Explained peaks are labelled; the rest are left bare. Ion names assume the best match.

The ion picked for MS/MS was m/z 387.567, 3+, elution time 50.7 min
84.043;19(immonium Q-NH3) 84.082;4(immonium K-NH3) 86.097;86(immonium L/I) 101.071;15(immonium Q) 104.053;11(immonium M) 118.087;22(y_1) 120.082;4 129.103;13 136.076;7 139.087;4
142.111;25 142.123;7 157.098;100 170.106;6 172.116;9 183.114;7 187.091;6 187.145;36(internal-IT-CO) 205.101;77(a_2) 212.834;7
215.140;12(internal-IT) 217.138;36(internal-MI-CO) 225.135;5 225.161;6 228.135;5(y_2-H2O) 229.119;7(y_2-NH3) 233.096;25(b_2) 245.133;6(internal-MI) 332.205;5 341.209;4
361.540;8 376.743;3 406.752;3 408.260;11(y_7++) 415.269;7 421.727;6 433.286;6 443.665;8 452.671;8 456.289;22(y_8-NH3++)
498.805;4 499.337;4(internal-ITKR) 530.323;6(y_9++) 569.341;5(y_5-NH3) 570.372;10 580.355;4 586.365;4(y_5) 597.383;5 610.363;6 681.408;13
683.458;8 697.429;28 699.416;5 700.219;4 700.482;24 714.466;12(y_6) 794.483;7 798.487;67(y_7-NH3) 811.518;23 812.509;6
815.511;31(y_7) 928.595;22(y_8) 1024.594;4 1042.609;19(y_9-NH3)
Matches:
- TMITKRLAQV - 0.99
Mods: none
Theoretical neutral mass: 1159.6747 Da
Species: Homo sapiens
Precursor neutral mass: 1159.679 Da
Order not shown by the fragments: R6-Q9

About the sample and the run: Organism of origin: Homo sapiens. Conditions of this sample: extract: MHC class I immunoprecipitated peptides. Was there a digestion step? No, the peptides were measured without protease treatment. Instrument used: orbitrap.